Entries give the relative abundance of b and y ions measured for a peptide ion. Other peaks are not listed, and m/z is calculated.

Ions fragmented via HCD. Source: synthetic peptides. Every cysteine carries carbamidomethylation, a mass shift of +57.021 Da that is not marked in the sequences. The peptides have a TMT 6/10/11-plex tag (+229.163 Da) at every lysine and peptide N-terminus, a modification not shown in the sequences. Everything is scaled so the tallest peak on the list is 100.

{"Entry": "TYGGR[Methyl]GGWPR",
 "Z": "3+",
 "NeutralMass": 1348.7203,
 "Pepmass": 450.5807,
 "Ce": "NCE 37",
 "peak_list": [[175.119,69,"y1"],[272.172,48,"y2"],[331.218,30,"b1"],[389.724,8,"b5(2+)"],[428.730,12,"y8(2+)"],[446.746,37,"b7(2+)"],[458.251,10,"y3"],[494.281,23,"b2"],[510.262,25,"y9(2+)"],[515.273,20,"y4"],[539.785,73,"b8(2+)"],[551.303,29,"b3"],[572.294,100,"y5"],[608.324,37,"b4"]]}

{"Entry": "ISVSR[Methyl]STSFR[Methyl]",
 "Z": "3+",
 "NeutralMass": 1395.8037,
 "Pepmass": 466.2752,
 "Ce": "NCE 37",
 "peak_list": [[189.135,96,"y1"],[336.203,12,"y2"],[343.254,31,"b1"],[391.219,5,"y6(2+)"],[393.755,13,"b5(2+)"],[423.235,31,"y3"],[430.286,76,"b2"],[434.735,5,"y7(2+)"],[437.271,5,"b6(2+)"],[484.270,7,"y8(2+)"],[487.795,11,"b7(2+)"],[524.283,36,"y4"],[527.786,48,"y9(2+)"],[529.355,48,"b3"],[531.311,44,"b8(2+)"],[604.845,24,"b9(2+)"],[611.315,100,"y5"],[616.387,30,"b4"],[1054.564,2,"y9"]]}

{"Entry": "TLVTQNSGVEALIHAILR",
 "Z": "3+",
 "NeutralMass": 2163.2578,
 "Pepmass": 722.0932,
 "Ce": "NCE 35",
 "peak_list": [[175.119,19,"y1"],[288.203,9,"y2"],[305.195,19,"y5(2+)"],[331.218,6,"b1"],[361.737,7,"y6(2+)"],[401.287,8,"y3"],[418.279,7,"y7(2+)"],[444.302,21,"b2"],[453.798,9,"y8(2+)"],[472.324,30,"y4"],[518.319,7,"y9(2+)"],[543.370,78,"b3"],[596.364,6,"y11(2+)"],[609.383,63,"y5"],[644.418,34,"b4"],[722.467,100,"y6"],[772.477,39,"b5"],[835.551,33,"y7"],[886.520,19,"b6"],[906.588,38,"y8"],[973.552,13,"b7"],[1030.573,47,"b8"],[1035.631,77,"y9"],[1134.699,9,"y10"],[1191.721,25,"y11"],[1278.753,17,"y12"],[1329.721,8,"b11"],[1392.796,8,"y13"]]}

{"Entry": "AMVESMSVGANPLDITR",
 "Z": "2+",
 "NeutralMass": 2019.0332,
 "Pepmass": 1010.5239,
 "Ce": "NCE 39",
 "peak_list": [[175.119,42,"y1"],[276.167,10,"y2"],[301.207,71,"b1"],[389.251,100,"y3"],[432.248,65,"b2"],[504.278,10,"y4"],[531.316,35,"b3"],[660.359,34,"b4"],[714.414,38,"y6"],[747.391,33,"b5"],[878.431,17,"b6"],[956.516,22,"y9"],[965.463,26,"b7"],[1055.584,9,"y10"],[1121.553,10,"b9"],[1142.616,12,"y11"],[1192.590,7,"b10"],[1306.633,15,"b11"],[1360.689,18,"y13"],[1489.732,13,"y14"]]}